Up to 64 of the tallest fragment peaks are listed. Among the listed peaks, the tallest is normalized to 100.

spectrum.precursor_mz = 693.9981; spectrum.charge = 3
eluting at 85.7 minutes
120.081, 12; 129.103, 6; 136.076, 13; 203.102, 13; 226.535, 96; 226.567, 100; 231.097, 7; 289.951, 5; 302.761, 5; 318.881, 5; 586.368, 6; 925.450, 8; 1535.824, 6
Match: TEYWTHTLEDSMNLLAR
Reliability: about even
Assignments: 136.076 immonium Y, 203.102 a2, 231.097 b2, 586.368 y5, 925.450 y15²⁺

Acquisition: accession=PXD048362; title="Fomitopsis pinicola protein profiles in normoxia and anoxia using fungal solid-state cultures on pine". Species: Fomitopsis pinicola. The digestion used trypsin. Which instrument? Orbitrap Exploris 480.